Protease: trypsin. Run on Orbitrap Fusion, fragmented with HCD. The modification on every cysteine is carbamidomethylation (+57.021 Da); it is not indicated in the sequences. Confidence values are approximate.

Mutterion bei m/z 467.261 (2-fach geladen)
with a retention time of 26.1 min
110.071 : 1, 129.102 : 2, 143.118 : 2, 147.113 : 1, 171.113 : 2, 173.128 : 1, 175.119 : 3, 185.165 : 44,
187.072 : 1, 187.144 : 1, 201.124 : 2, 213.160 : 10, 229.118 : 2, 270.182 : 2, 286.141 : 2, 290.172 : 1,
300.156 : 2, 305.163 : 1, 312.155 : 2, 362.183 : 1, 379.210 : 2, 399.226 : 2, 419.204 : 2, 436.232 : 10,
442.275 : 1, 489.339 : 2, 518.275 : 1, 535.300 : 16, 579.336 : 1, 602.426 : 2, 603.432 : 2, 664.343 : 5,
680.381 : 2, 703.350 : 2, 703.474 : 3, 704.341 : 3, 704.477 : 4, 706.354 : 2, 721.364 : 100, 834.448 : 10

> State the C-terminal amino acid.
R, that is, arginine.

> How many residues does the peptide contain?
Residues: 9.

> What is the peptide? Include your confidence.
VIGEVGGFR
Match confidence: 0.99

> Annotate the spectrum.
int(IG-CO)	143.118
int(IG)	171.113
y1	175.119
a2	185.165
int(GE)	187.072
int(EV-CO)	201.124
b2	213.160
int(EV)	229.118
b3	270.182
int(GEV)	286.141
int(IGE)	300.156
y2-NH3	305.163
y3-NH3	362.183
y3	379.210
b4	399.226
y4-NH3	419.204
y4	436.232
y5-NH3	518.275
y5	535.300
y6	664.343
y7-H2O	703.350
y7-NH3	704.341
y7	721.364
y8	834.448

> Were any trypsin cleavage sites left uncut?
Missed sites: 0.

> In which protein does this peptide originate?
Acyl-CoA dehydrogenase (mmgC3, A0A0D8FUZ2), residues 228 to 236.